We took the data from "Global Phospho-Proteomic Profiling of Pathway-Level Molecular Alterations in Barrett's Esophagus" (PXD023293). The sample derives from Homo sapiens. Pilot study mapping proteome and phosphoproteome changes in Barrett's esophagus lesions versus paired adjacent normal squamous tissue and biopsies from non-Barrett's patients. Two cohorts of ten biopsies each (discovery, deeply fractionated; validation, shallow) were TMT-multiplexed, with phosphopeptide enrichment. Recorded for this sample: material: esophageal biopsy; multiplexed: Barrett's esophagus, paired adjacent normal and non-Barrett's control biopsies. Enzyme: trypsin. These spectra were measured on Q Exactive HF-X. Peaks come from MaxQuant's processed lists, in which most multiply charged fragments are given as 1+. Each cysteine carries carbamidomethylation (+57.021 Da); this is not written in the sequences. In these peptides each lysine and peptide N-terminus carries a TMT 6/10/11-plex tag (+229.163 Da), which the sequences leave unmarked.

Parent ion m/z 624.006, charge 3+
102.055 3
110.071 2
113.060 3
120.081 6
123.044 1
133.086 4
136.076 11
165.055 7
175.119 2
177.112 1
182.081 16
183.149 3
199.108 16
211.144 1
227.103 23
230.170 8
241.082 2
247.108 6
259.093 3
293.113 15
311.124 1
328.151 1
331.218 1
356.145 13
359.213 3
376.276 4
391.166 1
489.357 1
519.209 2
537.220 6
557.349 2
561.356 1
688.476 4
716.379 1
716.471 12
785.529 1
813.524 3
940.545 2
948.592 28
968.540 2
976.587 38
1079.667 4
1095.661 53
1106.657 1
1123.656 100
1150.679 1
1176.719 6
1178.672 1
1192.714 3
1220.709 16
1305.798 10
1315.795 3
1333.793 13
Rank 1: EKPYFPIPEEY
Est. probability: 0.99
Modifications: only the fixed ones | Elemental formula: C85[13C]8H134N14[15N]2O24 | Theoretical neutral mass: 1868.9966 Da | Share of listed intensity explained: 87% | Protein's organism: Homo sapiens | Observed mass: 1868.996 Da
Peak labels:
* 102.055 = E immonium
* 120.081 = F immonium
* 136.076 = Y immonium
* 182.081 = y1
* 183.149 = internal PI-28
* 199.108 = internal PE-28
* 211.144 = internal PI
* 227.103 = internal PE
* 230.170 = whole tag
* 241.082 = internal EE-18
* 259.093 = internal EE
* 293.113 = y2-18
* 311.124 = y2
* 331.218 = a1
* 356.145 = internal PEE
* 359.213 = b1
* 519.209 = y4-18
* 537.220 = y4
* 688.476 = a2
* 716.471 = b2
* 785.529 = a3
* 813.524 = b3
* 948.592 = a4
* 976.587 = b4
* 1095.661 = a5
* 1123.656 = b5
* 1192.714 = a6
* 1220.709 = b6
* 1305.798 = a7
* 1333.793 = b7